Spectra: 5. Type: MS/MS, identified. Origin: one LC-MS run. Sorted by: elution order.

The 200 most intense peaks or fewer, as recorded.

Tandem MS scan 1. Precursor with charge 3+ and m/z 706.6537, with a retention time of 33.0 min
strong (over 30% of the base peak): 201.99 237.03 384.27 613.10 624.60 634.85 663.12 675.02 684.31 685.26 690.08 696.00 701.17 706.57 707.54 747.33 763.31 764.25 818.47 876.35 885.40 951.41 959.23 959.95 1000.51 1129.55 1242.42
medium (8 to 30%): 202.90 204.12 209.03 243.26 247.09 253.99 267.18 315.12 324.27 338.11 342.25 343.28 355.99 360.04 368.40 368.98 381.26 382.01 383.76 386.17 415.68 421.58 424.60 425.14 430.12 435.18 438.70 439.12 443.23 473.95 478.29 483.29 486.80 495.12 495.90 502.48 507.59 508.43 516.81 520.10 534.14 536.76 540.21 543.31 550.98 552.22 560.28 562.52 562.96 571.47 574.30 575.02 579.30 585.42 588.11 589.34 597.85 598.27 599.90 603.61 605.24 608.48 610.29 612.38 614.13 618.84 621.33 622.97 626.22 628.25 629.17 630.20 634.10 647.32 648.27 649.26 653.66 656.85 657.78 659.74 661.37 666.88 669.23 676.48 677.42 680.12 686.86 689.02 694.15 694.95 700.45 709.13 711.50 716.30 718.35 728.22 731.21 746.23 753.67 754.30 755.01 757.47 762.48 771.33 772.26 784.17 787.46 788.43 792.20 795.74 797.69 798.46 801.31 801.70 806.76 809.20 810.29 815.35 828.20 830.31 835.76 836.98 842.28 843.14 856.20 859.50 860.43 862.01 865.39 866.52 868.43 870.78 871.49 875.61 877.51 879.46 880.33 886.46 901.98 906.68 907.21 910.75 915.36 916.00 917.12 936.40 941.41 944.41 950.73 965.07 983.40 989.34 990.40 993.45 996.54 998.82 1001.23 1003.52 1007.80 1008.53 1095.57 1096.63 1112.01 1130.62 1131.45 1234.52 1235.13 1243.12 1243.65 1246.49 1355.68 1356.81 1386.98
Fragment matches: 247.09 (y2), 384.27 (y3), 483.29 (y4), 684.31 (y6), 771.33 (y7), 885.40 (y8), 1000.51 (y9), 1129.55 (y10), 1242.42 (y11), 1355.68 (y12), 747.33 (y13++), 815.35 (y14++), 959.23 (y17++), 201.99 (b2), 360.04 (b4), 626.22 (b6), 763.31 (b7), 876.35 (b8), 818.47 (b15++), 764.25 (b7 isotope), 877.51 (b8 isotope), 886.46 (y8 isotope), 1130.62 (y10 isotope)
Sequence: NSSAEHHILEDNSNSVHVE
Posterior probability: 99%

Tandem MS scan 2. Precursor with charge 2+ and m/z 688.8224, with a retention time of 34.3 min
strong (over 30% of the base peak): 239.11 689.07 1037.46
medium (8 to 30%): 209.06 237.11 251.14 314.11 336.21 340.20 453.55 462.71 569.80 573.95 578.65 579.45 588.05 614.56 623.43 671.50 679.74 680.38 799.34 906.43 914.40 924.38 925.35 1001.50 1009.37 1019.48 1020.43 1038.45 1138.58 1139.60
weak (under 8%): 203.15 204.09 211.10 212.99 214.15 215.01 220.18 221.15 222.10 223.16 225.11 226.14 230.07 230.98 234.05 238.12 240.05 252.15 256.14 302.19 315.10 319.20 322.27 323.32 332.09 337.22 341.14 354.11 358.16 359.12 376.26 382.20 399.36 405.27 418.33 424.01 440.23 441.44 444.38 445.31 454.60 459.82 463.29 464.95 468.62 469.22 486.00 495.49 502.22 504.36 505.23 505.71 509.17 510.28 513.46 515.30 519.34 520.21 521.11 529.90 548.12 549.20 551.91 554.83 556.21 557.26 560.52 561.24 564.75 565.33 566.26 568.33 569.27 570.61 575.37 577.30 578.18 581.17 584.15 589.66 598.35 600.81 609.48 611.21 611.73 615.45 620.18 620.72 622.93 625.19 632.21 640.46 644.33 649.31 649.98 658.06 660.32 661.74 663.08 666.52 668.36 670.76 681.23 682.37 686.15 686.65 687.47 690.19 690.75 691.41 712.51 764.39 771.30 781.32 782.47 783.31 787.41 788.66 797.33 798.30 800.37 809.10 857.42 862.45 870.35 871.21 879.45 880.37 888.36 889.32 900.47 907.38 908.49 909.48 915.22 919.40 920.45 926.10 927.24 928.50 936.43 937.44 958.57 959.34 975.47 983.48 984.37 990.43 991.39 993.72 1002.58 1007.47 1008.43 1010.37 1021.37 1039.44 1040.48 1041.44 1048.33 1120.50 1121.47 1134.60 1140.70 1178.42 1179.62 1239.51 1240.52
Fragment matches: 203.15 (y2), 340.20 (y3), 568.33 (y5), 800.37 (y7), 857.42 (y8), 914.40 (y9), 1001.50 (y10), 1138.58 (y11), 569.80 (y11++), 1239.51 (y12), 239.11 (b2), 376.26 (b3), 463.29 (b4), 577.30 (b6), 924.38 (b9), 462.71 (b9++), 1037.46 (b10), 588.05 (b11++), 623.43 (b12++), 322.27 (y3-H2O), 983.48 (y10-H2O), 1120.50 (y11-H2O), 221.15 (b2-H2O), 358.16 (b3-H2O), 502.22 (b5-H2O), 660.32 (b7-H2O), 906.43 (b9-H2O), 1019.48 (b10-H2O), 211.10 (a2), 679.74 (p-H2O++), 569.27 (y5 isotope), 907.38 (b9-H2O isotope), 915.22 (y9 isotope), 925.35 (b9 isotope), 1002.58 (y10 isotope), 1020.43 (b10-H2O isotope), 1038.45 (b10 isotope), 1139.60 (y11 isotope), 1240.52 (y12 isotope)
Sequence: HTHSGGTMDLHAL
Posterior probability: 99%
Protein: Coatomer subunit epsilon-1 (At1g30630, Q9SA78)

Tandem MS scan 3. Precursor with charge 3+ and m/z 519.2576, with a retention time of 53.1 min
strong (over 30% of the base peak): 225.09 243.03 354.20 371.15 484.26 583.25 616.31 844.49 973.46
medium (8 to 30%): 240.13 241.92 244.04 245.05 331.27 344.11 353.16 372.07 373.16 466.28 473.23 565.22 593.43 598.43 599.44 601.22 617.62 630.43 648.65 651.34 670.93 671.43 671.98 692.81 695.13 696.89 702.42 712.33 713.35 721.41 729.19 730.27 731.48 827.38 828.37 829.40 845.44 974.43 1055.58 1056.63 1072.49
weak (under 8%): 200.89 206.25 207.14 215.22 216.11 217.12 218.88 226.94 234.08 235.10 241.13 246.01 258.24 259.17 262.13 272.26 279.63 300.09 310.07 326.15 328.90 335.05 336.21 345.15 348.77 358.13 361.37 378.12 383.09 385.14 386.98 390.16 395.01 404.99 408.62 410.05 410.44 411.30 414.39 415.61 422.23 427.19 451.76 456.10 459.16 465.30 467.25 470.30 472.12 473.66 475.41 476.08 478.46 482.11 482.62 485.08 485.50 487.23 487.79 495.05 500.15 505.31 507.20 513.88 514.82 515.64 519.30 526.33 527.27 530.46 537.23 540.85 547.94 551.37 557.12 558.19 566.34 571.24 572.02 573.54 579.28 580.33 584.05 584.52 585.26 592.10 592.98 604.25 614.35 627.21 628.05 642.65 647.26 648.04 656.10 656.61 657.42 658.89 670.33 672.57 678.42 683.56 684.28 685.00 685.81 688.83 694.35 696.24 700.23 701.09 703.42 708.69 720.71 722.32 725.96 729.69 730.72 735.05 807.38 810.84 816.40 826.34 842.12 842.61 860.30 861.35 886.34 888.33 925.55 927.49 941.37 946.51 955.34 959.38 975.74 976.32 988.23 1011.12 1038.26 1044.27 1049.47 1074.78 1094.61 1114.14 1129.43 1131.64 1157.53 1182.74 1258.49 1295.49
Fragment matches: 243.03 (y2), 371.15 (y3), 484.26 (y4), 583.25 (y5), 712.33 (y6), 827.38 (y7), 1055.58 (y9), 373.16 (b4), 616.31 (b6), 844.49 (b8), 973.46 (b9), 1072.49 (b10), 593.43 (b11++), 225.09 (y2-H2O), 353.16 (y3-H2O), 466.28 (y4-H2O), 565.22 (y5-H2O), 473.23 (a5), 372.07 (y3 isotope), 485.08 (y4 isotope), 566.34 (y5-H2O isotope), 713.35 (y6 isotope), 845.44 (b8 isotope), 974.43 (b9 isotope)
Sequence: SGVEKDIDEVLQSH
Posterior probability: 99%

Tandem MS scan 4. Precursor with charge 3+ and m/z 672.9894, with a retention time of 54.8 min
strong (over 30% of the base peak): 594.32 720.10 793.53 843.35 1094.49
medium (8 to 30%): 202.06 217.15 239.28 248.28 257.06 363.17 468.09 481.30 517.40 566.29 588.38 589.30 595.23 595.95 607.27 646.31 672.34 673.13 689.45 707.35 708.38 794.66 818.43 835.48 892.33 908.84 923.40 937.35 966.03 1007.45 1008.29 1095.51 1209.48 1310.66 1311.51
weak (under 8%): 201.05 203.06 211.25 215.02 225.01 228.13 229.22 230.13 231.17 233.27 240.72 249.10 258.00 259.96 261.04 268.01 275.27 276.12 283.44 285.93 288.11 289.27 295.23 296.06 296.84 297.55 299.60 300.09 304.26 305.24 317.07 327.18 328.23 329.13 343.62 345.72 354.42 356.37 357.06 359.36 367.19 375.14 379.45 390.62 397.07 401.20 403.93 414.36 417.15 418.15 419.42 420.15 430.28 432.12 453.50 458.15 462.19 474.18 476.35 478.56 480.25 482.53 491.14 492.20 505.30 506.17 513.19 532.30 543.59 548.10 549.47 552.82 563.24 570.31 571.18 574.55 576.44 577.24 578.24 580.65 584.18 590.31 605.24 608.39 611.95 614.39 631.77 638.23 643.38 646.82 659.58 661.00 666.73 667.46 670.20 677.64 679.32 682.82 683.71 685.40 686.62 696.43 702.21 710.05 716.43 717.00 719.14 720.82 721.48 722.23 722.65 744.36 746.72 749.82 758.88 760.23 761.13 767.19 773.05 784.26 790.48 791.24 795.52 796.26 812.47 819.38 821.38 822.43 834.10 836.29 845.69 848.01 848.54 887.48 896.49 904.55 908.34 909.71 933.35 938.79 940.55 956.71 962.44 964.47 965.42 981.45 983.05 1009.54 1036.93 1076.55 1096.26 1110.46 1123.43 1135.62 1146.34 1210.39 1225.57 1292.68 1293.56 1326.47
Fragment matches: 248.28 (y2), 363.17 (y3), 589.30 (y5), 835.48 (y7), 892.33 (y8), 1007.45 (y9), 1094.49 (y10), 1209.48 (y11), 1310.66 (y12), 367.19 (b4), 481.30 (b5), 594.32 (b6), 707.35 (b7), 923.40 (b9), 818.43 (y7-NH3), 566.29 (a6), 590.31 (y5 isotope), 595.23 (b6 isotope), 819.38 (y7-NH3 isotope), 836.29 (y7 isotope), 1008.29 (y9 isotope), 1095.51 (y10 isotope), 1210.39 (y11 isotope)
Sequence: THGANIITDSN(deam)GDMLLDTK
Posterior probability: 95%

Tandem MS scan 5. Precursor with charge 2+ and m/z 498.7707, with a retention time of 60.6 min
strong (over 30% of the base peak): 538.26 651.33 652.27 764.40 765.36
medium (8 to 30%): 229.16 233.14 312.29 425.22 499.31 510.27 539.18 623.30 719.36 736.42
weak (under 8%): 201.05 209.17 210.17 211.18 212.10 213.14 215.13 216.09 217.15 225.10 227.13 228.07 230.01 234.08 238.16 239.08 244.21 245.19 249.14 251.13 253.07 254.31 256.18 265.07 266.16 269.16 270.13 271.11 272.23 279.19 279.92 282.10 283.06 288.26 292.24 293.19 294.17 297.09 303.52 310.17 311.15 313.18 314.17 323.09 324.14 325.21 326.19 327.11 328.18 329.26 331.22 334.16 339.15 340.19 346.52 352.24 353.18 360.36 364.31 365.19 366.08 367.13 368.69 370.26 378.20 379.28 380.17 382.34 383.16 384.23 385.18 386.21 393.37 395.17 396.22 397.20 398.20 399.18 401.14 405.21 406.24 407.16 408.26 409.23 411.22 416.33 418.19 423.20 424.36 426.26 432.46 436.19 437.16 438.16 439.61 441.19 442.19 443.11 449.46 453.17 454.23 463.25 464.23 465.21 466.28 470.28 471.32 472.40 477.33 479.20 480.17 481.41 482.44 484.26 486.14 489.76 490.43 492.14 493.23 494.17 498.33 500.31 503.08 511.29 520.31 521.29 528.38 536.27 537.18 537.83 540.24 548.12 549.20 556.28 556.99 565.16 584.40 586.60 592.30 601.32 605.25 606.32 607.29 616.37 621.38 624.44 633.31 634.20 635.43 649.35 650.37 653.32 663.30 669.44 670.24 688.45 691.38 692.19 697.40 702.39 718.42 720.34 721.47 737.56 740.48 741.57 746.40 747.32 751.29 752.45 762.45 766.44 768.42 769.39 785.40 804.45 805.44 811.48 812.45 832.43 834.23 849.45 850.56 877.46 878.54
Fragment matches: 233.14 (y2), 768.42 (y7), 229.16 (b2), 538.26 (b5), 651.33 (b6), 764.40 (b7), 877.46 (b8), 215.13 (y2-H2O), 328.18 (y3-H2O), 520.31 (b5-H2O), 633.31 (b6-H2O), 746.40 (b7-H2O), 201.05 (a2), 510.27 (a5), 623.30 (a6), 736.42 (a7), 521.29 (b5-H2O isotope), 539.18 (b5 isotope), 652.27 (b6 isotope), 765.36 (b7 isotope), 769.39 (y7 isotope), 878.54 (b8 isotope)
Sequence: LDDHGLIIT
Posterior probability: 99%
Protein: RNA-directed DNA polymerase (AXX17_At2g07550, A0A178VYS2)

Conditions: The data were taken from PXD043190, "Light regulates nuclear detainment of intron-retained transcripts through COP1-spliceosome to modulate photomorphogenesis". Origin (species): Arabidopsis thaliana. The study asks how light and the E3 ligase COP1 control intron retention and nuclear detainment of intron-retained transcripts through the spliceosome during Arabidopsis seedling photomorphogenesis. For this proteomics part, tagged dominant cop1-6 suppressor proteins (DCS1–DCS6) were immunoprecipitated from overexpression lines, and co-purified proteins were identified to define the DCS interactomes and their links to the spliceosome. Recorded for this sample: genotype: DCS6 overexpression (YFP tag); treatment: immunoprecipitation bait DCS6 (YFP tag). Digestion was done with trypsin. Instrument: Orbitrap Fusion; fragmentation: HCD. Fragment m/z values are accurate only to about 0.5.